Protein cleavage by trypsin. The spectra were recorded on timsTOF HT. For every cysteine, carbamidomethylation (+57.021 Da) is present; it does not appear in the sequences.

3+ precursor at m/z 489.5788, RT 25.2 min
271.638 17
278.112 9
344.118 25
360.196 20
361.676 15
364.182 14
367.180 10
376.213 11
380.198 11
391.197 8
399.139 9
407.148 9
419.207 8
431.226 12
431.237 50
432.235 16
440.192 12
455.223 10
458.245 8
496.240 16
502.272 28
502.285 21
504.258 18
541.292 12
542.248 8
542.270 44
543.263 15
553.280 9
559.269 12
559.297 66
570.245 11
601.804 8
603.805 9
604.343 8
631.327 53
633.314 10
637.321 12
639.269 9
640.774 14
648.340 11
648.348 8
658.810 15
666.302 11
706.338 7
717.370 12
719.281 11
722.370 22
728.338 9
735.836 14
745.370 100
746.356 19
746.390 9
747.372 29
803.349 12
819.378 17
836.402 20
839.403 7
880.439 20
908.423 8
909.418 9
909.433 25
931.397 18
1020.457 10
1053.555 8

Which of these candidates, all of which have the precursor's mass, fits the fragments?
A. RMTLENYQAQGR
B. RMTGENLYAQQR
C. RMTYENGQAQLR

A
Ion types: b and y; matched: 10 for A, 2 for B and 1 for C.

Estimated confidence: 0.99
Ion assignments:
  271.638 y5-NH3++
  278.112 NY internal
  360.196 y3
  361.676 y6++
  364.182 b6-H2O++
  431.237 y4
  502.285 b4
  542.270 y5-NH3
  559.297 y5
  631.327 b5
  717.370 a6
  722.370 y6
  728.338 b6-NH3
  745.370 b6
  819.378 y7-NH3
  836.402 y7
  880.439 a7
  908.423 b7
  909.418 b7 isotope